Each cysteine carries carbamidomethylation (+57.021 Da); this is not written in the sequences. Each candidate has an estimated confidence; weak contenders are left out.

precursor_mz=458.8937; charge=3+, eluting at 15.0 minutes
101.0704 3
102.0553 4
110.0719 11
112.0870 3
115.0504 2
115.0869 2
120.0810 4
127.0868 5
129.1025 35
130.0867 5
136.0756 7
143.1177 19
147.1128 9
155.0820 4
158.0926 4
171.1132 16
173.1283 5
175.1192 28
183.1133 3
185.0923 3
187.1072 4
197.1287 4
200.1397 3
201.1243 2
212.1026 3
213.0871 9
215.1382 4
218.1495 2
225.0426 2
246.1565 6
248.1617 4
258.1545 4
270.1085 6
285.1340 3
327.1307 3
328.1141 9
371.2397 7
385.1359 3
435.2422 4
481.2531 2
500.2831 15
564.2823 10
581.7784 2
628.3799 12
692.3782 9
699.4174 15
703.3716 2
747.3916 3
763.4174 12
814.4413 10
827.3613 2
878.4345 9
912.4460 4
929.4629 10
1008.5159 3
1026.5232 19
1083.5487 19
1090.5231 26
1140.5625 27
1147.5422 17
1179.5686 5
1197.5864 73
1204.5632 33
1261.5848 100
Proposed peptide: LGGGPDDAKEIM(+15.99)R, confident
Formula: C56H95N17O21S
Calculated mass: 1373.6609 Da
Precursor error: -1.2 ppm
Explained intensity: 78%
Backbone bonds with an ion: 10 of 12
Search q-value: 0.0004
Protein match: RAC-gamma serine/threonine-protein kinase (Akt3, Q9WUA6)
Protein positions: 389-401
Protein's organism: Mus musculus
Precursor neutral mass: 1373.659 Da
Order not shown by the fragments: P5-D6, I11-M12
Peak identities:
102.0553  imm. E
112.0870  imm. R-NH3
115.0504  internal GG
127.0868  internal GP-CO
143.1177  a2
155.0820  internal GP
158.0926  y1-NH3
171.1132  b2
175.1192  y1
185.0923  internal PD-CO
200.1397  a3
212.1026  internal GGP
213.0871  internal PD
258.1545  y2-CH4SO
270.1085  internal GPD
327.1307  internal GGPD
328.1141  internal PDD
371.2397  y3-CH4SO
385.1359  internal GPDD
435.2422  y3
500.2831  y4-CH4SO
564.2823  y4
628.3799  y5-CH4SO
692.3782  y5
699.4174  y6-CH4SO
763.4174  y6
814.4413  y7-CH4SO
878.4345  y7
1026.5232  y9-CH4SO
1083.5487  y10-CH4SO
1090.5231  y9
1140.5625  y11-CH4SO
1147.5422  y10
1197.5864  y12-CH4SO
1204.5632  y11
1261.5848  y12

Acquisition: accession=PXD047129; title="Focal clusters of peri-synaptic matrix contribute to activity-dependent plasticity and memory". This one is from Mus musculus. Proteins were subjected to digestion with trypsin. The data come from Q Exactive HF.